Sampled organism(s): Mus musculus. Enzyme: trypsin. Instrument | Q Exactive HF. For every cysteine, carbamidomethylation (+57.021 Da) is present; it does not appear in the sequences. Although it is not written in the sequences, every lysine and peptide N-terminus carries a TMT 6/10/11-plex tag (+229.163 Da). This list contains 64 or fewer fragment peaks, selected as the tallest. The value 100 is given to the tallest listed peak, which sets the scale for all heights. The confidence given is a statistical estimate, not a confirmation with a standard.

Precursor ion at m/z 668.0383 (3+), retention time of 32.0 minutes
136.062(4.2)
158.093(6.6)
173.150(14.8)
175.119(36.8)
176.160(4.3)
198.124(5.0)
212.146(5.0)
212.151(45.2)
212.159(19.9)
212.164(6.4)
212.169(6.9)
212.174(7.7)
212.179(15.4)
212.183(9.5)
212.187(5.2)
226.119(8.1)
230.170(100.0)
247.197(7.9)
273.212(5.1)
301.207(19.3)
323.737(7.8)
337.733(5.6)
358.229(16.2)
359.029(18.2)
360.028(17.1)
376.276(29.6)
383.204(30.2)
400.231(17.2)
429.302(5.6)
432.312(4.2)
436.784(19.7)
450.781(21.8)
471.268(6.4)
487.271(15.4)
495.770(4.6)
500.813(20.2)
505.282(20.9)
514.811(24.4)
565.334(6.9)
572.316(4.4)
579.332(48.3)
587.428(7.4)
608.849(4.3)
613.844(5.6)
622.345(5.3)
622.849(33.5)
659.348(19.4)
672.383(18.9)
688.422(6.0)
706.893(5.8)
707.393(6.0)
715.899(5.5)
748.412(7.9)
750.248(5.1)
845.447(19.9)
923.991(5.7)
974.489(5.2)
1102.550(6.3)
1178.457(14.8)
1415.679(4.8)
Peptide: KSPEQESVSTAPQR, probability 99%
Precursor mass error: +1.7 ppm | Share of listed intensity explained: 51% | Cleavages seen: 11 of 13 | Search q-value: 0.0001 | Observed mass: 2001.093 Da
Identified fragments:
- y1-NH3, 158.093
- y1, 175.119
- whole tag, 230.170
- b2²⁺, 337.733
- y3-NH3, 383.204
- y3, 400.231
- b4²⁺, 450.781
- y4, 471.268
- b5²⁺, 514.811
- y5, 572.316
- b6²⁺, 579.332
- b1, 587.428
- b7-H2O²⁺, 613.844
- b7²⁺, 622.849
- y6, 659.348
- b8²⁺, 672.383
- b9-H2O²⁺, 706.893
- b9-H2O²⁺+i, 707.393
- b9²⁺, 715.899
- y8, 845.447
- y9, 974.489
- y10, 1102.550
- y13, 1415.679